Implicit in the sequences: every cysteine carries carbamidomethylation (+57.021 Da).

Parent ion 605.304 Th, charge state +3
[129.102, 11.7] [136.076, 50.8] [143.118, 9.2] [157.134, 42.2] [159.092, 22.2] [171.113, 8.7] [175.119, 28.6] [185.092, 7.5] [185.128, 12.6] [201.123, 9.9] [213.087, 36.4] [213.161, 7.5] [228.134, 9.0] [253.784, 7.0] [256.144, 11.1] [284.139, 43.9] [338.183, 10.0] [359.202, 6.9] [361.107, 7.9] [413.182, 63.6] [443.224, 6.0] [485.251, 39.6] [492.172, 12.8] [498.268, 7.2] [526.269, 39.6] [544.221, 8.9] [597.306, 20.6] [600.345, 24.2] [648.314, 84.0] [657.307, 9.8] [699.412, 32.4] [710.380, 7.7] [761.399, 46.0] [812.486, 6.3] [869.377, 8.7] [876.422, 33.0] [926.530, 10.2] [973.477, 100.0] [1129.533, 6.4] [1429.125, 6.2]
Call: ALPWEIMPDLYFYR (confident)
PTMs: none | Chemical formula: C89H124N18O21S | Calculated monoisotopic mass: 1812.8909 Da | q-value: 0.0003 | Protein match: Small ribosomal subunit protein uS2 (v1g198553, A7RKS5) | Neutral mass: 1812.890 Da
Annotation: 973.48 is y7 | 648.31 is y4 | 413.18 is internal-PWE | 136.08 is Y immonium | 761.40 is y5 | 284.14 is internal-PW | 157.13 is a2 | 526.27 is internal-LPWE | 485.25 is y3 | 213.09 is internal-PD | 876.42 is y6 | 175.12 is y1 | 159.09 is W immonium | 597.31 is b5 | 185.13 is b2 | 256.14 is internal-PW-28 | 338.18 is y2 | 657.31 is internal-PWEIM | 710.38 is b6 | 185.09 is internal-PD-28

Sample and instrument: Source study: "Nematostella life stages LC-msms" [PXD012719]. Organism of origin: Nematostella vectensis. The proteins were cleaved with trypsin. Spectra were acquired on Q Exactive. Peaks come from MaxQuant's processed lists, in which most multiply charged fragments are given as 1+.